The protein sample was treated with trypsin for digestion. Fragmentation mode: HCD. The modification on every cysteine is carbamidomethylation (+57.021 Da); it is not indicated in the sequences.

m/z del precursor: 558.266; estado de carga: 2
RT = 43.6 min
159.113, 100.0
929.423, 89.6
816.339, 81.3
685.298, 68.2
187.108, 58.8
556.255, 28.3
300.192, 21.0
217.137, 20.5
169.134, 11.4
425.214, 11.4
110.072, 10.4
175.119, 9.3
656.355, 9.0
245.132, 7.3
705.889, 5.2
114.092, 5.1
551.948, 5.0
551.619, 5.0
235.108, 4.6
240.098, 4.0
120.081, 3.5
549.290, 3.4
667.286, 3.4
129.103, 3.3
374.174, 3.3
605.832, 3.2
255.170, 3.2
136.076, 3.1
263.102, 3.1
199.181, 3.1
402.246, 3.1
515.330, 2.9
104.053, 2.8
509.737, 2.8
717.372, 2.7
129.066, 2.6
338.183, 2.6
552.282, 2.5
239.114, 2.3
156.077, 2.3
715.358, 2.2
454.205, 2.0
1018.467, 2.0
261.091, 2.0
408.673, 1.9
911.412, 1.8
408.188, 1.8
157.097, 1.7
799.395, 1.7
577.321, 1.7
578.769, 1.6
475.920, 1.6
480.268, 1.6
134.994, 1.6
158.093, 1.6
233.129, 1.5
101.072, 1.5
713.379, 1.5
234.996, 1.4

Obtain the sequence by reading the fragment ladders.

The 2+ precursor ion, m/z 558.266, has neutral mass 1114.517 Da.

The y series goes from the C-terminus, and its starting value is water plus a proton (19.018):
y1 175.119: +156.101 = R
y2 338.183: +163.064 = Y
y3 425.214: +87.031 = S
y4 556.255: +131.041 = M
y5 685.298: +129.043 = E
y6 816.339: +131.041 = M
y7 929.423: +113.084 = L/I
Step from the last y ion to MH+: 186.10 = maybe S + V; order not shown

For the b series, read from the N-terminus and start from a proton (1.007):
b2 187.108: +186.101 = maybe S + V; order not shown
b3 300.192: +113.084 = L/I

Partial sequence: (186.101 Da)LMEMSYR. Mass does not tell L from I, so L stands for either.

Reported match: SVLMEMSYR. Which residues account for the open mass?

Gap 186.101 -> SV (186.100)
Total: 1114.515 Da calculated, 1114.517 Da from the precursor.

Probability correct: 99%
Interpreted peaks: a2 (159.11), y7 (929.42), y6 (816.34), y5 (685.30), b2 (187.11), y4 (556.26), b3 (300.19), int(LM-CO) (217.14), y3 (425.21), y1 (175.12), int(LM) (245.13), y5-H2O (667.29), int(LME) (374.17), imm. Y (136.08), imm. M (104.05), y2 (338.18), int(ME) (261.09), y6^2 (408.67), y7-H2O (911.41), y3-NH3 (408.19), y1-NH3 (158.09)